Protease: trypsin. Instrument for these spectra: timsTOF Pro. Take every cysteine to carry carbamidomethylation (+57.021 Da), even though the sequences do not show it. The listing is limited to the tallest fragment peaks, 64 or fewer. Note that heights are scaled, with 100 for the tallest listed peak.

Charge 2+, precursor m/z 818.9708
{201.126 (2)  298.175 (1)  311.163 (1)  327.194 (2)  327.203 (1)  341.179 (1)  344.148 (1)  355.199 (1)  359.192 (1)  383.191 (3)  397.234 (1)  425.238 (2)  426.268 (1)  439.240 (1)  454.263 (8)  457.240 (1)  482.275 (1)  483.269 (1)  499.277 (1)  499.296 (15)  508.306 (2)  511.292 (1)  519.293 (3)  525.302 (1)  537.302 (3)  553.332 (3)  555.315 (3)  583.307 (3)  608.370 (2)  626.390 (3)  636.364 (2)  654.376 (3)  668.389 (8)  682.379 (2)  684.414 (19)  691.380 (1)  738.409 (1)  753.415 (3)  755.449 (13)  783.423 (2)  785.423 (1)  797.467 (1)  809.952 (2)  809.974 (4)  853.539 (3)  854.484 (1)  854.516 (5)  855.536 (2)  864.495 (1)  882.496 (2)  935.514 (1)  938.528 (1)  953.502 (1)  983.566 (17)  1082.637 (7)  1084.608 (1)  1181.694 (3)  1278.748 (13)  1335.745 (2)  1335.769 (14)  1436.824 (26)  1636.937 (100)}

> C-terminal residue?
R, that is, arginine.

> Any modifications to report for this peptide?
No reportable modification.

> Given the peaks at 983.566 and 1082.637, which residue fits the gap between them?
They sit 99.071 apart, and that matches valine (V) (residue mass 99.068).

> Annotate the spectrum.
499.30 is y4, 684.41 is y6 +GK, 755.45 is y7 +A, 854.52 is y8 +V, 983.57 is y9 +E, 1082.64 is y10 +V, 1181.69 is y11 +V, 1278.75 is y12 +P, 1335.77 is y13 +G, 668.39 is y13^2+, 1436.82 is y14 +T, 201.13 is b2 +TV, 359.19 is b4 +TG, 555.32 is b6 +PV, 654.38 is b7 +V, 783.42 is b8 +E, 882.50 is b9 +V, 682.38 is b14^2+, 482.28 is y4-NH3, 341.18 is b4-H2O, 537.30 is b6-H2O, 636.36 is b7-H2O, 935.51 is b10-H2O, 626.39 is a7, 809.97 is precursor-H2O^2+, 1636.94 is precursor, 355.20 is int VTGP, 425.24 is int PVVE

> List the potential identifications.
{"TVTGPVVEVAGKPQVR": "firm, 99%"}

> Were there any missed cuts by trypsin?
Count: 0.

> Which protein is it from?
Cell division protein DipM (dipM, A0A0H3C9Q9), residues 108 to 123.

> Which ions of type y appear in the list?
y4, y6, y7, y8, y9, y10, y11, y12, y13 and y14.